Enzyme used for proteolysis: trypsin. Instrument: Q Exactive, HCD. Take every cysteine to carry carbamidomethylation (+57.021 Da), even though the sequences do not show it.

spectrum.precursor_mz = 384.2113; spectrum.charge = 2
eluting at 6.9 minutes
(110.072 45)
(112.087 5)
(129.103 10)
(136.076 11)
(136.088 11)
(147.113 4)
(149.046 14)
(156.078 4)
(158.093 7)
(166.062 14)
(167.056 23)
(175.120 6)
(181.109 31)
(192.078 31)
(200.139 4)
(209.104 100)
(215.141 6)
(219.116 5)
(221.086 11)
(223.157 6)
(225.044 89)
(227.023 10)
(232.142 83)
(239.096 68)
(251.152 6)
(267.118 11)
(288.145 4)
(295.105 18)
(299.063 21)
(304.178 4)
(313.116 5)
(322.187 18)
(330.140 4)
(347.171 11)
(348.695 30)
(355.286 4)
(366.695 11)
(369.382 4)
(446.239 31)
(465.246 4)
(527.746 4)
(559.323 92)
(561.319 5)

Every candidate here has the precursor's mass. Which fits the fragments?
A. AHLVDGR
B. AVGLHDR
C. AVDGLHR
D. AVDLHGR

Pick A, AHLVDGR. The number of matched b and y ions is 8 for A, 2 for B, 2 for C and 3 for D.

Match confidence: very strong
Ions assigned: imm(H) = 110.072, imm(R-NH3) = 112.087, y(1)-NH3 = 158.093, y(1) = 175.120, a(2) = 181.109, b(2) = 209.104, internal HL-CO = 223.157, y(2) = 232.142, internal HL = 251.152, b(3)-H2O = 304.178, b(3) = 322.187, y(3)-NH3 = 330.140, y(3) = 347.171, y(6) 2+ = 348.695, y(4) = 446.239, internal HLVD = 465.246, y(5) = 559.323